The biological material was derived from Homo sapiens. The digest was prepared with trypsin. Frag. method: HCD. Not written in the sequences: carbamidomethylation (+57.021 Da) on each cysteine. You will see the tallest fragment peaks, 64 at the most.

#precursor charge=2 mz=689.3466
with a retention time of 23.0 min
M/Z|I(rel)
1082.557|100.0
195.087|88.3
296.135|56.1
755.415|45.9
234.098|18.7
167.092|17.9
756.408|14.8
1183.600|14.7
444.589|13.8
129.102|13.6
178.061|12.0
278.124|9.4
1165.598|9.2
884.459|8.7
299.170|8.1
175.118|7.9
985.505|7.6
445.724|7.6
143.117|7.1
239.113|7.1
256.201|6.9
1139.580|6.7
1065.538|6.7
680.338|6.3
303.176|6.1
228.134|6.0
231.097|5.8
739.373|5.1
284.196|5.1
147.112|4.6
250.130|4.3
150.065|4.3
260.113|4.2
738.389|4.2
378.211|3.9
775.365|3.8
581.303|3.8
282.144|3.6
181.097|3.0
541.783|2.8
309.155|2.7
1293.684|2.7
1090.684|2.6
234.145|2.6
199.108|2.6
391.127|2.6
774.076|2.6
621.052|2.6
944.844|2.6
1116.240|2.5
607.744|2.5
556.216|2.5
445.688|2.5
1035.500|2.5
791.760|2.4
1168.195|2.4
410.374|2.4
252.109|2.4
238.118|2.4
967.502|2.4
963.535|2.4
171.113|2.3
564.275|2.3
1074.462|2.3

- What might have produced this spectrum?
    GHTPTQ[+0.9840]PGALNQR | secure, 98%

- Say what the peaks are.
  175.118 y1, 303.176 y2, 755.415 y7, 378.211 y7 2+, 884.459 y8, 985.505 y9, 1082.557 y10, 541.783 y10 2+, 1183.600 y11, 195.087 b2, 296.135 b3, 738.389 y7-NH3, 967.502 y9-H2O, 1065.538 y10-NH3, 1165.598 y11-H2O, 278.124 b3-H2O, 167.092 a2, 680.338 parent-H2O 2+, 171.113 TP-CO internal, 181.097 TP-H2O internal, 199.108 TP internal, 228.134 LN internal, 231.097 TQ[+0.9840] internal, 239.113 HT internal, 299.170 ALN internal, 581.303 PGALNQ internal

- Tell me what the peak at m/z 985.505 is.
  m/z 985.505 is due to y9, that is, the last 9 residues (TQPGALNQR), charge 1+.

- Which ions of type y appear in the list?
  y1, y2, y7, y8, y9, y10 and y11.

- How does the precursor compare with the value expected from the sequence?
  Against the calculated m/z of 689.3471, the error is -0.7 ppm.

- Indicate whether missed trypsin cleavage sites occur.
  No.